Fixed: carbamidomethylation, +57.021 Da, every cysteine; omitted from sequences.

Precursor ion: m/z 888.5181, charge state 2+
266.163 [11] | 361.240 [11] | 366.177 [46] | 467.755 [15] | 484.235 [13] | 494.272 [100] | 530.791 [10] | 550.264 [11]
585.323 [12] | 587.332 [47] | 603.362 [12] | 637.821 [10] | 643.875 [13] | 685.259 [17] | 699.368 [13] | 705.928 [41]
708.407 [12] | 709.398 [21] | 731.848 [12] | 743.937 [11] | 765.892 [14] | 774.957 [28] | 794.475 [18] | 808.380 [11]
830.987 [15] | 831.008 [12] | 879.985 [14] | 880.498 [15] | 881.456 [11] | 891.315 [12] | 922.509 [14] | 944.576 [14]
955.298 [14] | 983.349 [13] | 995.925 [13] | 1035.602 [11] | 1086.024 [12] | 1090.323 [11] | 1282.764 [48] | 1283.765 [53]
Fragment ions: 361.24 y3 | 603.36 y5 | 944.58 y8 | 1282.76 y11 | 705.93 y12(2+) | 831.01 y14(2+) | 366.18 b3 | 494.27 b4 | 530.79 b9(2+) | 587.33 b10(2+) | 643.88 b11(2+) | 708.41 b12(2+) | 266.16 internal HK | 1283.77 y11+i
Shortlist:
1. DLHKPIQEVIIELTK (0.99)
Chemical formula: C81H138N20O24
Calculated monoisotopic mass: 1775.0193 Da
Intensity explained: 54%
Precursor neutral mass: 1775.022 Da

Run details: The analysed material came from Homo sapiens. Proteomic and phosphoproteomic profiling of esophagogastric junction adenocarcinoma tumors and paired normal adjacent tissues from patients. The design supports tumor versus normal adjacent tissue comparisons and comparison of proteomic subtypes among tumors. Conditions of this sample: material: esophagogastric junction tissue. Peptides were generated by digestion with trypsin. Instrument for these spectra: autoflex.